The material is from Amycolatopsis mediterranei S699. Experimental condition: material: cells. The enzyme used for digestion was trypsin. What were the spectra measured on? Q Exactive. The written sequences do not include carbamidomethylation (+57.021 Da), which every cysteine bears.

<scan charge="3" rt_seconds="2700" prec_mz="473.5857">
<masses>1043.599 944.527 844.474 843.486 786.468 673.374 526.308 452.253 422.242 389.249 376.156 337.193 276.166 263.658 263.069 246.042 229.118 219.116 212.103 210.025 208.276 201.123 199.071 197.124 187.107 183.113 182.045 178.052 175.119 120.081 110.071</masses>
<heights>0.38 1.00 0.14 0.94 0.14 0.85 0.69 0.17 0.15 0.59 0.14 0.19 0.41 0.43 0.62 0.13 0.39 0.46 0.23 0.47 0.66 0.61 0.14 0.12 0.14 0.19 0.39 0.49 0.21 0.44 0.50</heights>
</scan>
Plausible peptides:
- LDM(+15.99)VTGLFHLTR, almost certain, 99%
Theoretical neutral mass: 1417.7388 Da; From protein: DNA-directed RNA polymerase subunit beta' (rpoC, A0A9R0U633); Protein positions: 579-590; Precursor neutral mass: 1417.735 Da; Order not shown by the fragments: L1-D2
Labelled peaks: {"y_1": 175.119, "y_2": 276.166, "y_3": 389.249, "y_4": 526.308, "y_4^2": 263.658, "y_5": 673.374, "y_5^2": 337.193, "y_6": 786.468, "y_7": 843.486, "y_7^2": 422.242, "y_8": 944.527, "y_9": 1043.599, "b_2": 229.118, "b_3": 376.156, "a_2": 201.123, "precursor-CH4SO^3": 452.253, "int DM(+15.99)": 263.069, "imm(H)": 110.071, "imm(F)": 120.081}